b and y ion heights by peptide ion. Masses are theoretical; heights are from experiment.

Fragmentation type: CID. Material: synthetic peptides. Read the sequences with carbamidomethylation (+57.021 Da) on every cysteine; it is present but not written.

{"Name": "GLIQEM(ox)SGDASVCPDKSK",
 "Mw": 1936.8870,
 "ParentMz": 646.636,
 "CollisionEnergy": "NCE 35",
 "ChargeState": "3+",
 "data": {"234.145": [1, "y2"], "239.137": [4, "y4^2+"], "284.197": [8, "b3"], "287.663": [1, "y5^2+"], "362.240": [1, "y3"], "367.679": [2, "y6^2+"], "412.255": [3, "b4"], "417.213": [1, "y7^2+"], "460.729": [2, "y8^2+"], "477.267": [1, "y4"], "496.247": [3, "y9^2+"], "541.298": [4, "b5"], "553.761": [1, "y10^2+"], "574.320": [3, "y5"], "582.272": [6, "y11^2+"], "625.788": [11, "y12^2+"], "688.333": [2, "b6"], "699.305": [13, "y13^2+"], "734.350": [2, "y6"], "763.827": [61, "y14^2+"], "775.365": [1, "b7"], "827.856": [100, "y15^2+"], "833.419": [1, "y7"], "884.398": [51, "y16^2+"], "896.398": [1, "b17^2+"], "920.451": [1, "y8"], "940.940": [1, "y17^2+"], "947.414": [1, "b9"], "991.488": [1, "y9"], "1018.451": [1, "b10"], "1105.483": [1, "b11"], "1106.515": [1, "y10"], "1163.536": [1, "y11"], "1204.551": [1, "b12"], "1364.582": [1, "b13"]}}

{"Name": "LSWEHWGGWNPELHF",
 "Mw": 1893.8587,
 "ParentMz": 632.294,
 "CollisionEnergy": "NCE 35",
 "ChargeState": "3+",
 "data": {"201.123": [4, "b2"], "273.140": [1, "y4^2+"], "303.145": [4, "y2"], "321.666": [26, "y5^2+"], "327.156": [1, "b5^2+"], "378.687": [12, "y6^2+"], "387.203": [1, "b3"], "416.229": [8, "y3"], "420.195": [1, "b6^2+"], "471.727": [4, "y7^2+"], "477.217": [7, "b8^2+"], "500.238": [1, "y8^2+"], "516.245": [3, "b4"], "528.749": [4, "y9^2+"], "545.272": [4, "y4"], "570.257": [27, "b9^2+"], "621.788": [7, "y10^2+"], "627.278": [1, "b10^2+"], "642.325": [84, "y5"], "653.304": [4, "b5"], "675.804": [2, "b11^2+"], "690.318": [8, "y11^2+"], "740.326": [5, "b12^2+"], "754.839": [9, "y12^2+"], "756.367": [29, "y6"], "796.868": [3, "b13^2+"], "839.383": [11, "b6"], "847.879": [100, "y13^2+"], "865.397": [5, "b14^2+"], "891.395": [34, "y14^2+"], "896.405": [13, "b7"], "942.447": [1, "y7"], "953.426": [8, "b8"], "999.468": [3, "y8"], "1056.490": [2, "y9"], "1139.506": [9, "b9"], "1242.569": [1, "y10"], "1253.549": [8, "b10"], "1379.628": [1, "y11"], "1479.644": [1, "b12"]}}

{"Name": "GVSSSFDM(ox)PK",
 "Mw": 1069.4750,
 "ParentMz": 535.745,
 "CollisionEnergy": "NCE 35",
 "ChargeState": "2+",
 "data": {"157.097": [8, "b2"], "244.129": [43, "b3"], "244.166": [43, "y2"], "327.152": [1, "y5^2+"], "331.161": [8, "b4"], "370.668": [3, "y6^2+"], "391.201": [18, "y3"], "414.184": [1, "y7^2+"], "418.193": [18, "b5"], "457.700": [100, "y8^2+"], "506.228": [26, "y4"], "507.234": [14, "y9^2+"], "565.262": [10, "b6"], "653.296": [53, "y5"], "680.289": [13, "b7"], "740.328": [56, "y6"], "827.324": [76, "b8"], "827.360": [76, "y7"], "914.392": [96, "y8"], "924.377": [3, "b9"]}}

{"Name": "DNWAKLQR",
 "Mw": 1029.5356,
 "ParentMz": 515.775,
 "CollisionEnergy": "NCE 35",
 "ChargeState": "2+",
 "data": {"175.119": [6, "y1"], "230.077": [7, "b2"], "303.178": [9, "y2"], "308.148": [1, "b5^2+"], "308.200": [1, "y5^2+"], "401.240": [27, "y6^2+"], "416.156": [39, "b3"], "416.262": [39, "y3"], "458.262": [100, "y7^2+"], "487.194": [7, "b4"], "544.357": [24, "y4"], "615.289": [38, "b5"], "615.394": [38, "y5"], "728.373": [3, "b6"], "801.473": [9, "y6"], "856.431": [6, "b7"]}}

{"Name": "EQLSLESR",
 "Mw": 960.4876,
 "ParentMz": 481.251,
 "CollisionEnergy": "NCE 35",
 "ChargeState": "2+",
 "data": {"175.119": [1, "y1"], "252.642": [1, "y4^2+"], "258.108": [3, "b2"], "262.151": [17, "y2"], "296.158": [1, "y5^2+"], "371.193": [1, "b3"], "391.194": [100, "y3"], "416.730": [1, "y7^2+"], "458.225": [2, "b4"], "504.278": [11, "y4"], "571.309": [2, "b5"], "591.310": [22, "y5"], "700.351": [1, "b6"], "704.394": [14, "y6"], "787.383": [1, "b7"], "832.452": [1, "y7"]}}

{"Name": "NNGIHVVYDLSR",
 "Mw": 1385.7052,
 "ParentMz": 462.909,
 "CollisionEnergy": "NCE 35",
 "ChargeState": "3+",
 "data": {"175.119": [2, "y1"], "188.121": [1, "y3^2+"], "229.093": [15, "b2"], "245.635": [5, "y4^2+"], "262.151": [8, "y2"], "286.115": [4, "b3"], "318.167": [5, "b6^2+"], "327.166": [17, "y5^2+"], "367.701": [9, "b7^2+"], "375.235": [9, "y3"], "376.701": [3, "y6^2+"], "399.199": [3, "b4"], "426.235": [4, "y7^2+"], "449.233": [9, "b8^2+"], "490.262": [20, "y4"], "494.764": [8, "y8^2+"], "506.746": [3, "b9^2+"], "536.258": [4, "b5"], "551.306": [9, "y9^2+"], "563.288": [2, "b10^2+"], "579.817": [100, "y10^2+"], "606.804": [1, "b11^2+"], "635.326": [3, "b6"], "636.838": [21, "y11^2+"], "653.325": [25, "y5"], "734.394": [2, "b7"], "752.394": [4, "y6"], "851.462": [1, "y7"], "1012.485": [1, "b9"]}}